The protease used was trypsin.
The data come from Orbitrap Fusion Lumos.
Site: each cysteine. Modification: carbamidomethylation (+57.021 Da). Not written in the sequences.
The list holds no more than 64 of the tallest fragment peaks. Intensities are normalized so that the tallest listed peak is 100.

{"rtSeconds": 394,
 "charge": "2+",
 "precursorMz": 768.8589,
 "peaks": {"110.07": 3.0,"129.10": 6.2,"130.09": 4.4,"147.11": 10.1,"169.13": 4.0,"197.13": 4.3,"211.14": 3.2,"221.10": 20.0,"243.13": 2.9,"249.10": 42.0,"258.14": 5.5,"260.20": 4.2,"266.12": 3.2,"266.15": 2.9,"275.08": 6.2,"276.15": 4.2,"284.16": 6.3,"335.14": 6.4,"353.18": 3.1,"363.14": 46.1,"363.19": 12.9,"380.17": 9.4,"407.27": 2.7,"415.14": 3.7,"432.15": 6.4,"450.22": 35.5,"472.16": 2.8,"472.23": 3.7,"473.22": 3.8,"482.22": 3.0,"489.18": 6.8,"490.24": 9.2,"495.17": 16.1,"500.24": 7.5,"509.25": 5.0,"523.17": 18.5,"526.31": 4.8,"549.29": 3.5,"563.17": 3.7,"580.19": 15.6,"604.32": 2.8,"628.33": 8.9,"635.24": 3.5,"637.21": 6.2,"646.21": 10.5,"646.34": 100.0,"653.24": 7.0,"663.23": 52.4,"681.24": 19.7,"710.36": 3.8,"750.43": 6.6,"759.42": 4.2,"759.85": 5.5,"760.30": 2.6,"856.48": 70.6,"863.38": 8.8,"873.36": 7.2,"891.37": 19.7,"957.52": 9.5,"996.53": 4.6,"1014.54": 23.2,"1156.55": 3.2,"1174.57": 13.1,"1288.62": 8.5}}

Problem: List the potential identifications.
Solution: [Gln->pyro-Glu]-QHNCGTPLPVSSEK
Match confidence: high
Close rivals: -

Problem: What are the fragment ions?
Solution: immonium H (110.07), y1-H2O (129.10), y1-NH3 (130.09), y1 (147.11), int(PV-CO) (169.13), int(PV) (197.13), int(PL) (211.14), a2 (221.10), b2 (249.10), y2-H2O (258.14), int(PVS-H2O) (266.15), int(NC) (275.08), y2 (276.15), int(PVS) (284.16), a3 (335.14), b3 (363.14), y3 (363.19), int(PLPV) (407.27), y4 (450.22), a4 (495.17), int(PVSSE) (500.24), b4 (523.17), y5 (549.29), b5-NH3 (563.17), b5 (580.19), y6-H2O (628.33), y6 (646.34), a6 (653.24), b6-H2O (663.23), b6 (681.24), y7 (759.42), precursor-H2O 2+ (759.85), y8 (856.48), a8 (863.38), b8-H2O (873.36), b8 (891.37), y9 (957.52), y10-H2O (996.53), y10 (1014.54), y11 (1174.57), y12 (1288.62)

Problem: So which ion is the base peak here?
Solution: m/z: 646.34 | Ion: y6 | Description: the last 6 residues (PVSSEK), charge 1+